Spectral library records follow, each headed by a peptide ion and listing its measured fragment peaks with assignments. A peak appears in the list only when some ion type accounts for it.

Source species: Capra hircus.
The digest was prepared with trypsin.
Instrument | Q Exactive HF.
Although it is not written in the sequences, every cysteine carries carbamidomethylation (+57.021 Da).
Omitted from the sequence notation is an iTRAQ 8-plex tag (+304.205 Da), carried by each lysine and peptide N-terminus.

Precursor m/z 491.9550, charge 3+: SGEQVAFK
101.07 = 44.4 <immonium Q>
102.05 = 44.6 <immonium E>
376.24 = 6.0 <y4-NH3²⁺>
392.24 = 29.8 <b1>
449.27 = 35.5 <b2>
451.32 = 100.0 <y1>
550.31 = 18.0 <a3>
578.31 = 79.1 <b3>
598.38 = 67.9 <y2>
669.42 = 38.8 <y3>
706.36 = 94.8 <b4>
805.44 = 11.5 <b5>
Reliability: secure, 99%

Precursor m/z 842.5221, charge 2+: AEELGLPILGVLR
158.09 = 15.1 <y1-NH3>
175.12 = 100.0 <y1>
183.15 = 38.1 <int. LP-CO>
211.14 = 35.2 <int. LP>
271.18 = 20.3 <y2-NH3>
288.20 = 20.3 <y2>
305.21 = 17.1 <cleaved tag>
324.23 = 16.8 <int. LPI>
376.25 = 90.8 <b1>
381.25 = 23.7 <int. LGLP>
444.30 = 14.7 <y4>
480.32 = 19.5 <int. PILGV>
505.29 = 57.1 <b2>
606.33 = 24.0 <a3>
634.33 = 69.1 <b3>
747.42 = 21.9 <b4>
750.49 = 24.6 <y7-NH3>
767.51 = 85.0 <y7>
804.44 = 79.4 <b5>
880.60 = 25.4 <y8>
917.52 = 65.1 <b6>
937.62 = 65.6 <y9>
1050.71 = 83.1 <y10>
1161.73 = 15.8 <y11-H2O>
1179.75 = 48.0 <y11>
1308.80 = 73.7 <y12>
Reliability: secure, 99%

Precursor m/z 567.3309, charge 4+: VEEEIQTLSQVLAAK
101.07 = 35.5 <immonium Q>
102.05 = 38.7 <immonium E>
143.08 = 3.6 <int. AA>
157.13 = 5.3 <int. LA-CO>
183.11 = 4.6 <int. LS-H2O>
185.13 = 4.6 <int. LA>
185.17 = 2.9 <int. VL-CO>
198.09 = 4.1 <int. SQ-H2O>
200.14 = 5.4 <int. QV-CO>
201.12 = 3.5 <int. LS>
212.10 = 14.0 <int. QT-H2O>
213.16 = 3.3 <int. VL>
216.10 = 23.6 <int. SQ>
228.14 = 2.4 <int. QV>
230.11 = 7.3 <int. QT>
231.10 = 2.4 <int. EE-CO>
241.08 = 9.0 <int. EE-H2O>
242.15 = 6.7 <int. IQ>
259.09 = 10.1 <int. EE>
261.68 = 6.1 <y2²⁺>
297.19 = 2.6 <y3²⁺>
305.21 = 18.0 <cleaved tag>
311.17 = 4.9 <int. LSQ-H2O>
329.18 = 5.9 <int. LSQ>
370.12 = 3.5 <int. EEE-H2O>
376.28 = 4.0 <a1>
388.13 = 3.1 <int. EEE>
404.28 = 52.1 <b1>
451.31 = 55.4 <y1>
505.33 = 3.8 <a2>
522.35 = 51.7 <y2>
533.32 = 37.8 <b2>
593.39 = 52.2 <y3>
634.37 = 6.0 <a3>
662.36 = 48.7 <b3>
706.47 = 21.7 <y4>
763.41 = 14.0 <a4>
773.39 = 3.0 <b4-H2O>
791.40 = 100.0 <b4>
805.54 = 5.5 <y5>
876.49 = 4.7 <a5>
904.49 = 31.9 <b5>
1032.55 = 12.9 <b6>
1115.59 = 12.3 <b7-H2O>
1133.59 = 4.7 <b7>
Reliability: secure, 99%